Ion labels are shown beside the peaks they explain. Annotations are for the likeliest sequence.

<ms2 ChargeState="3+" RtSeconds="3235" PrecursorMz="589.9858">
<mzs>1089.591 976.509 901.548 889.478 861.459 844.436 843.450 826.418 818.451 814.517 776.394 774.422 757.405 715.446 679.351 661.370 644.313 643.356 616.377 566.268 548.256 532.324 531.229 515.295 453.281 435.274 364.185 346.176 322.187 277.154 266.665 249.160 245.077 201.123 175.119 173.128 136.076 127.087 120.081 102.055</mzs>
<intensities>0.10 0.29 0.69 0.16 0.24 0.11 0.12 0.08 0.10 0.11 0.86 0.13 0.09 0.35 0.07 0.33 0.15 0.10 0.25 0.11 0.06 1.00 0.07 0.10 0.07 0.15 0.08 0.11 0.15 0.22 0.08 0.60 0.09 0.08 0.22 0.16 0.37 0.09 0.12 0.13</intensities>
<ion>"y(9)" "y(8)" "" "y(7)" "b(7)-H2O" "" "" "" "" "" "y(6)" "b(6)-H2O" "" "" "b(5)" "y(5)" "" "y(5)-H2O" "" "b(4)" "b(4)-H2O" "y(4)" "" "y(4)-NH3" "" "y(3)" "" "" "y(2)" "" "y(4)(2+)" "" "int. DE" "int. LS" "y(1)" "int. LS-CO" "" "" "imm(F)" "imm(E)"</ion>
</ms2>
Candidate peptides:
1) [Carbamyl]-EKQHLLSIDEPLFR (98%)
Modified residues: carbamylation on the N-terminus; Share of listed intensity explained: 56%; Backbone bonds with an ion: 10 of 13; Protein: E3 ubiquitin-protein ligase RNF213 (RNF213, Q63HN8); Position in protein: 746-759; Order taken from the database: E1-H4

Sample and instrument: This sample is of Homo sapiens origin. Sample conditions: clinical group: histologically normal; time: adult; material: CD4+ T cells; extract: SDS-PAGE gel protein fractionation; method: gel fractionation, LTQ Orbitrap Velos; fraction: 41. Peptides were generated by digestion with trypsin. The method of fragmentation was HCD.